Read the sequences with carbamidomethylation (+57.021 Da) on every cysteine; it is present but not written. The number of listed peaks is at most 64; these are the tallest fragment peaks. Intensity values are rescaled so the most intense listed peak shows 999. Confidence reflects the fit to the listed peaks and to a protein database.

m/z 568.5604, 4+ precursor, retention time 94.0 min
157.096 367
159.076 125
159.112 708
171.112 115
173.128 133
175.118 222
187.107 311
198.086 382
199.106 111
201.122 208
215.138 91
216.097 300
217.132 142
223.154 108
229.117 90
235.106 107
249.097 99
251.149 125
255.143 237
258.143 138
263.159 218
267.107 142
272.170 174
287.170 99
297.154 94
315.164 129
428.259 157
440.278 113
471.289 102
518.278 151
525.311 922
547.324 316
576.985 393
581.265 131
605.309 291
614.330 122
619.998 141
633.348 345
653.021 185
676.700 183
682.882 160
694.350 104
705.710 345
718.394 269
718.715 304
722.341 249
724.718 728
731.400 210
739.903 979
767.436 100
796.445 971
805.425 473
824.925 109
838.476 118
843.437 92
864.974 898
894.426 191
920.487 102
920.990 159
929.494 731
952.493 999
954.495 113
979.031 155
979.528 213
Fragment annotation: 157.10 is b2; 159.08 is SA internal; 171.11 is AV internal; 175.12 is y1; 198.09 is GSA-H2O internal; 201.12 is VE-CO internal; 216.10 is GSA internal; 223.15 is HL-CO internal; 229.12 is VE internal; 249.10 is EH-H2O internal; 251.15 is HL internal; 255.14 is y2-NH3; 258.14 is SAV internal; 263.16 is y5 2+; 267.11 is EH internal; 272.17 is y2; 287.17 is a4; 297.15 is b4-H2O; 315.16 is b4; 428.26 is y4; 525.31 is y5; 547.32 is y10 2+; 576.99 is y16 3+; 620.00 is y17 3+; 633.35 is y12 2+; 653.02 is y18 3+; 676.70 is y19 3+; 682.88 is y13 2+; 705.71 is y20 3+; 724.72 is y21 3+; 739.90 is y14 2+; 767.44 is y7; 796.45 is y15 2+; 838.48 is y8; 864.97 is y16 2+; 920.49 is y17-H2O 2+; 920.99 is y17-NH3 2+; 929.49 is y17 2+; 979.03 is y18 2+; 979.53 is y18 2+ isotope
Assignment: VGSAVEHLNVGDRVAIEPGVPR, 0.99
Calculated mass: 2270.2131 Da
Mass error: -0.3 ppm
Matched intensity: 67%
Backbone bonds with an ion: 17 of 21
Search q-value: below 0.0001
Protein match: Sorbitol dehydrogenase (SORD, A0A671VAM2)
Position in protein: 75-96
Taxon: Sparus aurata
Stretches of unproven order: G11-D12, R13-V14, I16-E17, G19-V20

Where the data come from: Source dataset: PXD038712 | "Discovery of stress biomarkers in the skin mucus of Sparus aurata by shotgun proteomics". The sample derives from Sparus aurata. The sample: material: skin mucus; treatment: hypoxia. The peptides come from proteins digested with trypsin. The experiment used Q Exactive as its mass spectrometer.